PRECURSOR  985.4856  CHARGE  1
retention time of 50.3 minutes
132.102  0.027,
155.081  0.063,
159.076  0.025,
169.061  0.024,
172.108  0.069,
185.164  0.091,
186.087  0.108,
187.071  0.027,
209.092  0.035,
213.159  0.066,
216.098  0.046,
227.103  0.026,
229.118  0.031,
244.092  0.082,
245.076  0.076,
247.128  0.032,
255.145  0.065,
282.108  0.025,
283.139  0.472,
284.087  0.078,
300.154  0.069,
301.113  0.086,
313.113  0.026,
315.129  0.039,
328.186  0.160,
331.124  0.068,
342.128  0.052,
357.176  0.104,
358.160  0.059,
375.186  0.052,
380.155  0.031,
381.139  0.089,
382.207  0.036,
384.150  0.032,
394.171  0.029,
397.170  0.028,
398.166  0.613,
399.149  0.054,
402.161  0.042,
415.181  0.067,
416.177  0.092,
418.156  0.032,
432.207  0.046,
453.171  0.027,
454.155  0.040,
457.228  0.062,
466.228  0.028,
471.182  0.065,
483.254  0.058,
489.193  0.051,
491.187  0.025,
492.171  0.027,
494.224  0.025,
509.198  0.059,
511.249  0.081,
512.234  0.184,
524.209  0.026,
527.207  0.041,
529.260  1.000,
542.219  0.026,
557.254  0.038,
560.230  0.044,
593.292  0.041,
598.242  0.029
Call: VLDEPGQDL [99%]
Elemental formula: C42H68N10O17
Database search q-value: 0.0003
Protein match: Zinc finger MYM-type protein 3 (ZMYM3, Q14202)
Neutral mass: 984.478 Da
Stretches of unproven order: V1-L2
Annotation:
y5 529.26
internal PGQD 398.17
internal PGQ 283.14
y5-NH3 512.23
b3 328.19
y3-H2O 357.18
a2 185.16
internal GQD 301.11
y5-H2O 511.25
y4-NH3 415.18
b2 213.16
b4 457.23
internal LDE 358.16
internal DEPG 399.15
y3 375.19
internal DEP 342.13
y4 432.21
b6-H2O 593.29
y2 247.13
y2-H2O 229.12
y1 132.10

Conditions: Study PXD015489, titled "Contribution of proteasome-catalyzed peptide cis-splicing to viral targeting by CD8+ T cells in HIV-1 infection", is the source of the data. The sample was obtained from Homo sapiens. Sample details: strain: C8166; material: T cell line cells; treatment: uninfected; extract: HLA class I-bound peptides (W6/32 immunoprecipitation). Digestion enzyme: none used. What were the spectra measured on? Orbitrap Fusion Lumos.